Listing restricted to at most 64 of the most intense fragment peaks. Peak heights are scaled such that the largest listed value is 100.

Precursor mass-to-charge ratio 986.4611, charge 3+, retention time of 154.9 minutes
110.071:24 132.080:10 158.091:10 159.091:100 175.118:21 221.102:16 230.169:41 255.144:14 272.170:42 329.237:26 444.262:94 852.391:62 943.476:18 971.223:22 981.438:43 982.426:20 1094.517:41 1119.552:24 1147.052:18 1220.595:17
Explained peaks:
ion	m/z
y(1) +R	175.118
y(2) +P	272.170
y(7)	852.391
y(8) +E	981.438
y(9) +L	1094.517
b(1) +[TMT6plex]-V	329.237
b(2) +D	444.262
b(9)	1119.552
b(10) +T	1220.595
y(1)-NH3	158.091
y(2)-NH3	255.144
Imm-H	110.071
Imm-W	159.091
tag ion	230.169
Possible identities: {"[TMT6plex]-VDVSM[Oxidation]DGGLTWQEAELEGEEQHPR": "highly likely"}
Formula: C122[13C]4H194N33[15N]O46S; Precursor mass error: -3.3 ppm; Explained intensity: 84%; Backbone bonds with an ion: 9 of 23; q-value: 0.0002; Protein match: Sulfite oxidase, mitochondrial (Suox, Q07116); Protein's organism: Rattus norvegicus; Order taken from the database: V3-L9, W11-E15, G18-H22

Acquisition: Organisms in this study: Mus musculus and Rattus norvegicus. Proteolysis was carried out with trypsin. The data come from Q Exactive HF.